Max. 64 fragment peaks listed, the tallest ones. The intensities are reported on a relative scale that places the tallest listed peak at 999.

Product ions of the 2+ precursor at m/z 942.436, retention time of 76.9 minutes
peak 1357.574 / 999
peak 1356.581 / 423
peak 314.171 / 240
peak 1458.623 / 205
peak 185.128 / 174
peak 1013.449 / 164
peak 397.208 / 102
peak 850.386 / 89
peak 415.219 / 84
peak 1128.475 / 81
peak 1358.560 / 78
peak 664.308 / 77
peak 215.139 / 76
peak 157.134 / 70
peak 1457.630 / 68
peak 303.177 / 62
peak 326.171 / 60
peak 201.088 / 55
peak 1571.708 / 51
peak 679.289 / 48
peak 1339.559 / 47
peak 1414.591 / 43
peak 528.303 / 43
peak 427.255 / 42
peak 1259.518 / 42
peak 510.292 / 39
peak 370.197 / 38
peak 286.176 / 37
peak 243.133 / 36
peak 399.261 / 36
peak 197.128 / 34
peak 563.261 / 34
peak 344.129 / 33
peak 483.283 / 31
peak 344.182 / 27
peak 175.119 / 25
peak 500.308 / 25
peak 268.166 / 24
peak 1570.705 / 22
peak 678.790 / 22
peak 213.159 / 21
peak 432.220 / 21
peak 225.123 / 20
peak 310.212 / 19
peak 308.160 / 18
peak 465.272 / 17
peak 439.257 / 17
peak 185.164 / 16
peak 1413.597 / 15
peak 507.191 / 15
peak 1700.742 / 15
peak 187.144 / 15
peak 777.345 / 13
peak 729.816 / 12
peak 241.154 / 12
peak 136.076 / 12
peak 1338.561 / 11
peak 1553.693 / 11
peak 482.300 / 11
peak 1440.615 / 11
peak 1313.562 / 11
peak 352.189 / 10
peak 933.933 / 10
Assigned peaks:
m/z 175.119: y1 +R
m/z 303.177: y2 +Q
m/z 432.220: y3 +E
m/z 563.261: y4 +M
m/z 664.308: y5 +T
m/z 850.386: y6 +W
m/z 1013.449: y7 +Y
m/z 1128.475: y8 +D
m/z 1259.518: y9 +M
m/z 1356.581: y10 +P
m/z 678.790: y10^2
m/z 1457.630: y11 +T
m/z 1570.705: y12 +L
m/z 185.128: b2 +LA
m/z 314.171: b3 +E
m/z 427.255: b4 +L
m/z 528.303: b5 +T
m/z 1338.561: y10-18
m/z 777.345: y12-17^2
m/z 510.292: b5-18
m/z 157.134: a2
m/z 286.176: a3
m/z 399.261: a4
m/z 500.308: a5
m/z 187.144: internal-LT-28
m/z 197.128: internal-LT-18
m/z 201.088: internal-AE
m/z 215.139: internal-LT
m/z 225.123: internal-EL-18
m/z 243.133: internal-EL
m/z 326.171: internal-ELT-18
m/z 344.129: internal-PMD
m/z 344.182: internal-ELT
m/z 415.219: internal-AELT
m/z 507.191: internal-PMDY
m/z 136.076: immonium Y
Plausible peptides:
1. LAELTPMDYWTMEQR 99%
Elemental formula: C83H126N20O26S2 | Monoisotopic mass: 1882.8594 Da | Intensity explained: 55% | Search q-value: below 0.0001 | Taxon: Sordaria macrospora | Observed mass: 1882.857 Da | Residues the ladder does not order: L1-A2

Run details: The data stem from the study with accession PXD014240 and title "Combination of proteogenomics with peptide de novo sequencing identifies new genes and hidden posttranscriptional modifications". Organism of origin: Sordaria macrospora. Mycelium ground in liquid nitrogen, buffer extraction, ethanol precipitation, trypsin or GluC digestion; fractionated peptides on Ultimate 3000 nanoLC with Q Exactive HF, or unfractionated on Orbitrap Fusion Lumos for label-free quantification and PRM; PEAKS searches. Sample details: strain: R19027 (wild type); genotype: wild type; genome: PRJNA391581; material: mycelium; time: 7 days; medium: BMM liquid medium; method: trypsin digestion, pH 8. The proteins had been digested by trypsin.